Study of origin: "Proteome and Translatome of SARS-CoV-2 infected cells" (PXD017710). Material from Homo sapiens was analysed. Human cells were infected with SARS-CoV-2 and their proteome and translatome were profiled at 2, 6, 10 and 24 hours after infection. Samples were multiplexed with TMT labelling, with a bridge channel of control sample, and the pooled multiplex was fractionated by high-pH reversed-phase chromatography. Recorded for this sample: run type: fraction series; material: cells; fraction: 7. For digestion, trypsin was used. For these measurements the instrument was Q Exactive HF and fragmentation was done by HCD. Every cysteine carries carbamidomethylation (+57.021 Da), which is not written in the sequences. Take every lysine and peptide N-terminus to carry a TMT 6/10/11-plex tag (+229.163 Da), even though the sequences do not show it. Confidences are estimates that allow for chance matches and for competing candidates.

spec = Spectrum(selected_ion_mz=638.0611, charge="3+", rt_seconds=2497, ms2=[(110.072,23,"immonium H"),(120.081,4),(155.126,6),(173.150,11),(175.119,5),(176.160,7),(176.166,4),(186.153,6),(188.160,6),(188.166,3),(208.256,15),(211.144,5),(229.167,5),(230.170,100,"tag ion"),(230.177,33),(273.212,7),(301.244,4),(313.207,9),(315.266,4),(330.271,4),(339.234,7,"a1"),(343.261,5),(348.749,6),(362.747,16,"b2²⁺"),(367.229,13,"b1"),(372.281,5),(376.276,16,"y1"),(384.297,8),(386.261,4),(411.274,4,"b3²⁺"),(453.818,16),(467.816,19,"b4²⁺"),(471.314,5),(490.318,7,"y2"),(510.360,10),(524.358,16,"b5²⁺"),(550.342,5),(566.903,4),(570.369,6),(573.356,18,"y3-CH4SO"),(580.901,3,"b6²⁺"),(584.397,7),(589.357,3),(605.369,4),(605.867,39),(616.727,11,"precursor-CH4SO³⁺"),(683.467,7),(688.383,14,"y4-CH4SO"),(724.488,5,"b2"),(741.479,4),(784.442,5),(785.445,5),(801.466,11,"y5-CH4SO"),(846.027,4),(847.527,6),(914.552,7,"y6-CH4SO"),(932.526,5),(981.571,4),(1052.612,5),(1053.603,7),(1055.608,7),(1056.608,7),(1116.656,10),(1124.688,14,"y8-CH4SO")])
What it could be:
* HKPLLIDM[+15.9949]NK: 99%
PTMs: oxidation on M8
Theoretical neutral mass: 1911.1584 Da
Mass error: +1.6 ppm
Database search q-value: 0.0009
Protein match: Plectin (PLEC, Q15149)
Residues: 337-346
Species: Homo sapiens
Neutral mass: 1911.161 Da